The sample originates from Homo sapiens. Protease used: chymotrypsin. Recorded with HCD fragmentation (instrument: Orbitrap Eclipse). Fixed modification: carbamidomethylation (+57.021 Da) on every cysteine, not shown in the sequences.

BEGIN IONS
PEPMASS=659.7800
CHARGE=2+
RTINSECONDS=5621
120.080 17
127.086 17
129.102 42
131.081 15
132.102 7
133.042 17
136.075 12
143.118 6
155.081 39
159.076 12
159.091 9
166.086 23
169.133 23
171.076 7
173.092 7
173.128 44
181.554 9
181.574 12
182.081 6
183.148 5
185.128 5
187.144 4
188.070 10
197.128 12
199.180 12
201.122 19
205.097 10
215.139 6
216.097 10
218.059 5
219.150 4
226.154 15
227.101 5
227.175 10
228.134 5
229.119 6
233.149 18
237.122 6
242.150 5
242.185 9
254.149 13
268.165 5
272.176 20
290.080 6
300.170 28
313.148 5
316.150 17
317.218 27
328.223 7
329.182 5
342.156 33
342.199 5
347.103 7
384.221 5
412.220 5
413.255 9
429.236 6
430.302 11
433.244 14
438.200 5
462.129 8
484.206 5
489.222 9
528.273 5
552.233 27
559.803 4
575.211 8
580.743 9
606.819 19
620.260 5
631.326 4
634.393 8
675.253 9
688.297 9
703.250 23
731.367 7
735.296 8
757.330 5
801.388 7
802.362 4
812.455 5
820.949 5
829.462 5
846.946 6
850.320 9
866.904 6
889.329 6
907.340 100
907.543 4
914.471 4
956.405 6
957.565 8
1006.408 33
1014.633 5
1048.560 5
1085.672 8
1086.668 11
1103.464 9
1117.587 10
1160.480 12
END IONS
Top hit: SAGPVGDDMFHW 99%
Modifications: none | Formula: C59H79N15O18S | Calculated mass: 1317.5448 Da | Explained intensity: 31% | Backbone bonds with an ion: 10 of 11 | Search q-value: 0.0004 | Termini: one end was not made by the enzyme | Order not fixed by the main ion series: S1-A2
Assigned peaks:
| m/z | ion |
|---|---|
| 907.340 | y7+ |
| 1006.408 | y8+ |
| 342.156 | y2+ |
| 552.233 | y9++ |
| 120.080 | imm. F |
| 131.081 | a2+ |
| 254.149 | int. GPV |
| 159.076 | b2+ |
| 1160.480 | y10+ |
| 216.097 | b3+ |
| 205.097 | y1+ |
| 159.091 | imm. W |
| 850.320 | y6+ |
| 1103.464 | y9+ |
| 489.222 | y3+ |
| 580.743 | y10++ |
| 735.296 | y5+ |
| 889.329 | y7-H2O+ |
| 620.260 | y4+ |
| 484.206 | int. PVGDD |
| 384.221 | a5+ |
| 412.220 | b5+ |
| 313.148 | b4+ |